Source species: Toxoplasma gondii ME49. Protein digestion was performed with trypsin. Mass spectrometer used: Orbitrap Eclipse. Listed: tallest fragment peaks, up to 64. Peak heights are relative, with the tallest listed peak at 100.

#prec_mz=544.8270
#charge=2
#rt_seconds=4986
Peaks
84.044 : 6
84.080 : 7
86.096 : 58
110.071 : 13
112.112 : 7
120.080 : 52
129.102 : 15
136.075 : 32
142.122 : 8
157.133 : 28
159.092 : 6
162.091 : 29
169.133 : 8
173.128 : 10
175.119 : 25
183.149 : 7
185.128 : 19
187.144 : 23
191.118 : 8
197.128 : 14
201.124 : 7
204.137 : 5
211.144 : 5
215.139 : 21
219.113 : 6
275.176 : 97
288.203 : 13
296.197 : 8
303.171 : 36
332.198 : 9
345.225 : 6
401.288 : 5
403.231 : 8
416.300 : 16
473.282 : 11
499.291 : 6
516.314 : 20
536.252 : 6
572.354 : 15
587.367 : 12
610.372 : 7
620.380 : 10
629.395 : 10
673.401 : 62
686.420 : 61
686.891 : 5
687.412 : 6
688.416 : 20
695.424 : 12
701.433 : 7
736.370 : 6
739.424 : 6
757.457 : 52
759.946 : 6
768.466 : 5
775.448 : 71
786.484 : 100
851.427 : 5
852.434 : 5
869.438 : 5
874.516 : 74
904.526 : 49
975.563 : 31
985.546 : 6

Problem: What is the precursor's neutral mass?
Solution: The value is 1087.639 Da, the product of (m/z − 1.00728) and 2.

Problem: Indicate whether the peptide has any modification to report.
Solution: No modification to report.

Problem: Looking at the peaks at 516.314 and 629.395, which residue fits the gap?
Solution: Subtraction gives 113.081, which matches the residue mass of leucine or isoleucine (L/I) (113.084).

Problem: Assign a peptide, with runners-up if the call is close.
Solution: ALFAGILVER
Probability: 99%

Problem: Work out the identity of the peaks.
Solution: imm(E-18) 84.044, imm(L/I) 86.096, imm(F) 120.080, a2 157.133, y1 175.119, b2 185.128, b3 332.198, b4 403.231, y4-17 499.291, y4 516.314, y5 629.395, b7 686.420, y7 757.457, y8 904.526

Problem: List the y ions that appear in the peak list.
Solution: y1, y4, y5, y7 and y8.

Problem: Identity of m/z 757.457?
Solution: You are looking at y7 at m/z 757.457, which corresponds to the last 7 residues (AGILVER), charge 1+.

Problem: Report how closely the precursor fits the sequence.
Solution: The m/z calculates to 544.8268, so the error is +0.4 ppm.

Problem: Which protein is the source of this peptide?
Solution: Uncharacterized protein (TGME49_266435, S8G7E2), residues 67 to 76.